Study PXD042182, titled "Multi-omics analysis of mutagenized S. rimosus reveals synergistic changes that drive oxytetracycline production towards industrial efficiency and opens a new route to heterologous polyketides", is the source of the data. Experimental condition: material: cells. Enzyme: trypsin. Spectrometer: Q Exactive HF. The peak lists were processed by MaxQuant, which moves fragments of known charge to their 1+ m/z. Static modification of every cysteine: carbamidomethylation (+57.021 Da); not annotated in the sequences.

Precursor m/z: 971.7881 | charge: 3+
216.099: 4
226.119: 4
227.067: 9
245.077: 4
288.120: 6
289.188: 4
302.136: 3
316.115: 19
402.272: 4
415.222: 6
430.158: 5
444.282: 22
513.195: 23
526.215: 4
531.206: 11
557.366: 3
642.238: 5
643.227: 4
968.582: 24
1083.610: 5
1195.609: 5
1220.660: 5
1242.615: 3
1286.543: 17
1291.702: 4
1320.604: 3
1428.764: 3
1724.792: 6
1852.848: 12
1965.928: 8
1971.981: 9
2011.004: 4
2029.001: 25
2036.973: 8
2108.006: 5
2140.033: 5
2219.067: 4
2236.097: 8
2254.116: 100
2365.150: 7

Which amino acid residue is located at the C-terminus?
K, lysine.

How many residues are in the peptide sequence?
Peptide length = 27 residues.

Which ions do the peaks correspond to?
289.188: y3 +AAK
402.272: y4 +L
968.582: y9
1083.610: y10 +D
1220.660: y11 +H
1291.702: y12 +A
1428.764: y13 +H
1971.981: y18
2029.001: y19 +G
2254.116: y21 +PQ
1242.615: y23^2 +TE
245.077: b2 +[+42.0106]-SD
316.115: b3 +A
430.158: b4 +N
531.206: b5 +T
2011.004: y19-H2O
2140.033: y20-NH3
2236.097: y21-H2O
2365.150: y22-H2O
227.067: b2-H2O
513.195: b5-H2O
642.238: b6-H2O
643.227: b6-NH3
288.120: a3
216.099: int NT
226.119: int PQ

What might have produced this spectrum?
[+42.0106]-SDANTEPQGPDTTEHAHDPEVLQLAAK (prob. 0.99)

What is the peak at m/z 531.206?
mz=531.206; ion=b5; description=the first 5 residues (SDANT), charge 1+